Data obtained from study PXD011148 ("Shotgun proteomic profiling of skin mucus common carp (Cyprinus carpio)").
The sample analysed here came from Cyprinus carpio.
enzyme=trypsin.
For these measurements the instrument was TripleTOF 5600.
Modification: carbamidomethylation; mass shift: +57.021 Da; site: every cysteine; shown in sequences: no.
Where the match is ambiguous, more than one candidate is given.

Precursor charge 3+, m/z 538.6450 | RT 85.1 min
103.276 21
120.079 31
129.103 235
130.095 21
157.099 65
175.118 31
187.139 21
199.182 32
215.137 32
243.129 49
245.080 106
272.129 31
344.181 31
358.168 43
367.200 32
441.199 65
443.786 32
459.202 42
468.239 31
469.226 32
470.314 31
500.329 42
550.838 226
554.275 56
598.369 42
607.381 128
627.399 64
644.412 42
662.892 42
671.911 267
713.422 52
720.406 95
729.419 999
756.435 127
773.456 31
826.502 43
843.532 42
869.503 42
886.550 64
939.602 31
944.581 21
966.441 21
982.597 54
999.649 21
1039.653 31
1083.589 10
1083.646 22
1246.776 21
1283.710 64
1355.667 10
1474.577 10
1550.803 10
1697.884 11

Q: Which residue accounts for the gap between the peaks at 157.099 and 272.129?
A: The spacing of 115.030 matches aspartate (D), whose residue mass is 115.027.

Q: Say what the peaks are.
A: 175.12 [y1 +R], 644.41 [y5], 773.46 [y6 +E], 886.55 [y7 +I], 443.79 [y7++], 999.65 [y8 +I], 500.33 [y8++], 550.84 [y9++ +T], 607.38 [y10++ +L], 671.91 [y11++ +E], 729.42 [y12++ +D], 157.10 [b2 +GV], 272.13 [b3 +D], 1283.71 [b12], 720.41 [b13++ +R], 627.40 [y5-NH3], 756.44 [y6-NH3], 982.60 [y8-NH3], 1083.65 [y9-NH3], 598.37 [y10-H2O++], 662.89 [y11-H2O++], 129.10 [a2], 215.14 [int. LT], 344.18 [int. ELT]

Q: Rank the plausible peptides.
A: GVDELTIIETLVRR
Confidence in the match: 0.99

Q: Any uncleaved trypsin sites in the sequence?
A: Missed after R13; count 1.